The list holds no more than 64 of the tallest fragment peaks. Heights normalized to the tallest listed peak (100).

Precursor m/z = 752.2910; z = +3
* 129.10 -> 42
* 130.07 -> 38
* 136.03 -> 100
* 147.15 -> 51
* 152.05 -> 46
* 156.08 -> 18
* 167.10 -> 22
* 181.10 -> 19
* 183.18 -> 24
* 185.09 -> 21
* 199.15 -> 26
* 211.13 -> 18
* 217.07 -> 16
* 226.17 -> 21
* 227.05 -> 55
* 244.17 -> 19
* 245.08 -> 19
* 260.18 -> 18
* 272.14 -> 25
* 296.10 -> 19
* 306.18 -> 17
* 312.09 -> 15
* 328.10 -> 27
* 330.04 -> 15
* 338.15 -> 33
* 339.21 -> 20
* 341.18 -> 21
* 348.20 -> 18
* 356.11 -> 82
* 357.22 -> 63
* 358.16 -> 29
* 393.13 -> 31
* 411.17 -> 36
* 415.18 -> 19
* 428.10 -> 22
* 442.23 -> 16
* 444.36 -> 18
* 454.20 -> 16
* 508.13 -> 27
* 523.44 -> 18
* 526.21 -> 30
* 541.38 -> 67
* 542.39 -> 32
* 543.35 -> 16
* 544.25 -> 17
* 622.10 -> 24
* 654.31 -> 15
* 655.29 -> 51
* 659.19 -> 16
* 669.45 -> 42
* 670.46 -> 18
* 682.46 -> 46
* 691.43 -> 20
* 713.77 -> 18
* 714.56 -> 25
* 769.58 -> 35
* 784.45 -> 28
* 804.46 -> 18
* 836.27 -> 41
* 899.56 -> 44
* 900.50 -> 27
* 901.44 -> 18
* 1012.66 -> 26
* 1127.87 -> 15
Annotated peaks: 147.15 -> y1; 260.18 -> y2; 357.22 -> y3; 444.36 -> y4; 541.38 -> y5; 669.45 -> y6; 784.45 -> y7; 899.56 -> y8; 1012.66 -> y9; 415.18 -> y11 3+; 227.05 -> b2; 356.11 -> b3; 129.10 -> y1-H2O; 199.15 -> a2; 328.10 -> a3; 338.15 -> b3-H2O or y9 3+; 622.10 -> y11 2+ or b10 2+; 542.39 -> y5 M+1; 670.46 -> y6 M+1; 900.50 -> y8 M+1
Putative IDs:
* (-17.03)-QDEMDES(+79.97)DDDLDDKPSPIK - 0.99
Chemical formula: C88H136N21O44PS
Theoretical neutral mass: 2253.8508 Da
Cleavages seen: 12 of 18
Precursor neutral mass: 2253.851 Da

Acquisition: Sample origin: Mus musculus. Recorded on Orbitrap Fusion Lumos. Fragment masses are of low resolution, good to about 0.5 m/z.